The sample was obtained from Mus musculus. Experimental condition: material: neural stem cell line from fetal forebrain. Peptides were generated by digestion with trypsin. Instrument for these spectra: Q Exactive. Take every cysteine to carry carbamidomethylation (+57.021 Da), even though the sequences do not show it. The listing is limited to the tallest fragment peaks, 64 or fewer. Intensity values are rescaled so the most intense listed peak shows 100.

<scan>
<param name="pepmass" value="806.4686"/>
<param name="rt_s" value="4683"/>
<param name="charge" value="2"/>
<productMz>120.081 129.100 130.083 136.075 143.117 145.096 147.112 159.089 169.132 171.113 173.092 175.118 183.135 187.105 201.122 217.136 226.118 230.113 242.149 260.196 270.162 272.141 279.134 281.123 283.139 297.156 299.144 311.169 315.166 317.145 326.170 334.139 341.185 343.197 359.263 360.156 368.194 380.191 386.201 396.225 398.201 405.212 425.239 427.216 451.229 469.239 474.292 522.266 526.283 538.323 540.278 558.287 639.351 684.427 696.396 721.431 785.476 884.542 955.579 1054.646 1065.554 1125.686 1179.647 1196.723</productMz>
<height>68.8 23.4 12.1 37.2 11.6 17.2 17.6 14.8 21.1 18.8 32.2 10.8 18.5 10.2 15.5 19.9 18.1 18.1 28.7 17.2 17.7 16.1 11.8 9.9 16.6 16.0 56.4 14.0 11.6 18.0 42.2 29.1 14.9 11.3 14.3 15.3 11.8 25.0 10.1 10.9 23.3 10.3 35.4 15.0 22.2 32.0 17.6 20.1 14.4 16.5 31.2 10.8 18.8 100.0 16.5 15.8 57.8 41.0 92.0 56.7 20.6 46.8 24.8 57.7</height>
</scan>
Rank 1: TAGSVAAVAVTPLDVLK 99%
Modifications: none
Formula: C72H126N18O23
Theoretical neutral mass: 1610.9243 Da
Mass error: -1.0 ppm
Intensity explained: 59%
Bond coverage: 14 of 16
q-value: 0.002
From protein: Mitochondrial glutamate carrier 2 (Slc25a18, Q9DB41)
Taxon: Mus musculus
Observed mass: 1610.923 Da
Termini: one end was not made by the enzyme
Order not fixed by the main ion series: T1-A2, P12-L13
Matched peaks: y1-H2O 129.100; VA-CO internal 143.117; a2 145.096; y1 147.112; VA internal 171.113; b2 173.092; SV internal 187.105; VT internal 201.122; b3 230.113; VAA internal 242.149; y2 260.196; AGSV internal 315.166; b4 317.145; PLD internal 326.170; y3 359.263; b5-H2O 398.201; PLDV internal 425.239; TPLD internal 427.216; b6-H2O 469.239; y4 474.292; PLDVL internal 538.323; b7-H2O 540.278; b7 558.287; b8-H2O 639.351; y6 684.427; y7 785.476; y8 884.542; y9 955.579; y10 1054.646; y11 1125.686; y12 1196.723